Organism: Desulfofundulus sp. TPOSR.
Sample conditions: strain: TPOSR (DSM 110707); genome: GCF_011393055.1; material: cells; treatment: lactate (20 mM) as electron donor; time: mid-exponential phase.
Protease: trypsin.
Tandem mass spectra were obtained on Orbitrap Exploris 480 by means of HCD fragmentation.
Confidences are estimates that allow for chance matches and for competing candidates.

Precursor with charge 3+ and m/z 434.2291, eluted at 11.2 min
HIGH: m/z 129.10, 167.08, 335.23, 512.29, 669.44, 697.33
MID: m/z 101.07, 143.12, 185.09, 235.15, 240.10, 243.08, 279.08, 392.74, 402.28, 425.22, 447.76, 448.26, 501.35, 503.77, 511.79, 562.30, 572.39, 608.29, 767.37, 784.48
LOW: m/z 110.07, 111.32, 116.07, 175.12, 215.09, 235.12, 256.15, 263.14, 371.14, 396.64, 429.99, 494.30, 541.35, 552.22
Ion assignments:
402.28 y3 +VRK
501.35 y4 +V
572.39 y5 +A
669.44 y6 +P
335.23 y6 2+
392.74 y7 2+ +D
129.10 y1-H2O
447.76 y8-H2O 2+
448.26 y8-NH3 2+
511.79 y9-H2O 2+
512.29 y9-NH3 2+
243.08 b2-H2O
371.14 b3-H2O
101.07 imm(Q)
Peptide candidates: {"EMQQDPAVVRK": "almost certain, 99%"}
Mods: none
Intensity explained: 48%
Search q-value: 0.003
Measured neutral mass: 1299.665 Da